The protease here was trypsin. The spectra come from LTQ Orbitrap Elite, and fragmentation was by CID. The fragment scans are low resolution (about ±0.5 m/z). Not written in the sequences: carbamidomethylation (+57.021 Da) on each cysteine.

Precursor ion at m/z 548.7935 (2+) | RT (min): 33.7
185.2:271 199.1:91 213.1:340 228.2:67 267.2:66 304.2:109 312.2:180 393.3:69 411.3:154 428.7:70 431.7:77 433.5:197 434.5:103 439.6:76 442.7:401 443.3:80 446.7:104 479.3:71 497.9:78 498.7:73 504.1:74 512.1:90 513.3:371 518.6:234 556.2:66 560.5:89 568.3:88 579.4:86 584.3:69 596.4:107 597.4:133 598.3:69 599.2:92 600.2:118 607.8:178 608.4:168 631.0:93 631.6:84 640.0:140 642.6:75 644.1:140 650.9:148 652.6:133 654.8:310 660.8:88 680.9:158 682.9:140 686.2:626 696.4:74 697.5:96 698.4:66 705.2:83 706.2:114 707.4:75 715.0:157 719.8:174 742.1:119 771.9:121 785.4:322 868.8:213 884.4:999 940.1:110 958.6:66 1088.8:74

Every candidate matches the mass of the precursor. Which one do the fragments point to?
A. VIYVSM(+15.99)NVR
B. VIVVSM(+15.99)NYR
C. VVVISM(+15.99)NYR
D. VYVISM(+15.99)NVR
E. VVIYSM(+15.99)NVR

B, that is, VIVVSM(+15.99)NYR. Ion matches (b and y): 3 for A, 10 for B, 5 for C, 0 for D and 4 for E.

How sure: probable, 95%
Annotated peaks: 185.2 a2; 213.1 b2; 312.2 b3; 411.3 b4; 442.7 y7^2+; 599.2 y4; 686.2 y5; 785.4 y6; 884.4 y7